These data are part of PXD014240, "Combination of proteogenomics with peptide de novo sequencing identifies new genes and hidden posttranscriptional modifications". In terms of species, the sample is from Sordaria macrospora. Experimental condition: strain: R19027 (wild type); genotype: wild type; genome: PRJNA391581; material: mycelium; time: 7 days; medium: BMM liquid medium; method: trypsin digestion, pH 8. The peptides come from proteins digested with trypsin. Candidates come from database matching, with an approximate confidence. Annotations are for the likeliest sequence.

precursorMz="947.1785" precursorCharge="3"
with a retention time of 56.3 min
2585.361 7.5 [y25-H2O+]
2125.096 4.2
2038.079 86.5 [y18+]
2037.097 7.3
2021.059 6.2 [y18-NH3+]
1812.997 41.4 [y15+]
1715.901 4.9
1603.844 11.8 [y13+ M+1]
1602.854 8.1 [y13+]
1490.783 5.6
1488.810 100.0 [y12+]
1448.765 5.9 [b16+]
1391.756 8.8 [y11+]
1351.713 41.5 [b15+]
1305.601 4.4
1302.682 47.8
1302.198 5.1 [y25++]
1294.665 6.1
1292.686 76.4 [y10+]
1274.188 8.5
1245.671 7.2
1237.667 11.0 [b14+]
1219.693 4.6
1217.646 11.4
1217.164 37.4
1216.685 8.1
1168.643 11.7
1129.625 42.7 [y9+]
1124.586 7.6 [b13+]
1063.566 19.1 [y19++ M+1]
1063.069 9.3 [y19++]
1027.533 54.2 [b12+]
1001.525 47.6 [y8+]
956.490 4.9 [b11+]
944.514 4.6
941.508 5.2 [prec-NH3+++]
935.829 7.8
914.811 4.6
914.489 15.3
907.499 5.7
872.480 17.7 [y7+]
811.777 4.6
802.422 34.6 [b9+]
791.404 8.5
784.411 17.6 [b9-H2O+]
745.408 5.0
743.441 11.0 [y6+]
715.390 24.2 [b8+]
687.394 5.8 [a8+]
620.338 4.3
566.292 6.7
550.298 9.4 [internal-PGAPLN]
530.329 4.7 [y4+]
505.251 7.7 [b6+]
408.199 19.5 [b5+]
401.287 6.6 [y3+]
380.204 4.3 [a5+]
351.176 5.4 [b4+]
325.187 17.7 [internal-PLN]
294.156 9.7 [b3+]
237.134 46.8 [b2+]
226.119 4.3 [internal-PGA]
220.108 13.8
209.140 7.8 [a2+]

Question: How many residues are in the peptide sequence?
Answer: 27 residues.

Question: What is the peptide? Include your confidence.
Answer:
#1 VHGGGPPISPGAPLNPVYKEENVEILR (99%)

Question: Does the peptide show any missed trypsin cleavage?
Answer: Missed cleavage count: 1; located after K19.